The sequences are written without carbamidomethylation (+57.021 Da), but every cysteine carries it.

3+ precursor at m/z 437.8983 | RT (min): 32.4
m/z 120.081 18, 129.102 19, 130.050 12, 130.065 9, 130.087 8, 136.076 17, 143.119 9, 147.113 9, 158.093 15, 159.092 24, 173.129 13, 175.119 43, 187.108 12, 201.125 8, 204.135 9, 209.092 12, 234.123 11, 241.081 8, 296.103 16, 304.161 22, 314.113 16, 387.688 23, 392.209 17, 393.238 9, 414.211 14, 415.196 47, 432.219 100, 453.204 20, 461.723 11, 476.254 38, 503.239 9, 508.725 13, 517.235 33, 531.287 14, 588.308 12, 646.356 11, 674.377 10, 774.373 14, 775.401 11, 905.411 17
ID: NFVPAHEQITR - 90%
Modified residues: none; Formula: C58H90N18O17; Monoisotopic mass: 1310.6731 Da; Precursor mass error: -0.0 ppm; Protein match: Formate dehydrogenase (AO090701000046, Q2U9F8); Observed mass: 1310.673 Da
Peak identities:
175.119	y1
646.356	y5
392.209	y6 2+
476.254	y8 2+
158.093	y1-NH3
905.411	b8-H2O
234.123	a2
432.219	p-NH3 3+
120.081	F immonium

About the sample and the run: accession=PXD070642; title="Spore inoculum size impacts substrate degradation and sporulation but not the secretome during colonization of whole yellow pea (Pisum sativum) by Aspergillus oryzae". Species in the dataset: Lathyrus oleraceus and Aspergillus oryzae RIB40. The study asks how spore inoculum size affects solid-state fermentation of whole yellow pea by Aspergillus oryzae, grown for 7 days. Aqueous extracts of colonized peas from different inoculum sizes were compared by secretome proteomics, alongside enzyme assays, colonization, biomass loss and sporulation. Sample conditions: material: aqueous extract of colonized pea; time: 7 days; medium: whole yellow pea (solid-state fermentation). Protease used: trypsin. Which instrument? Orbitrap Exploris 480.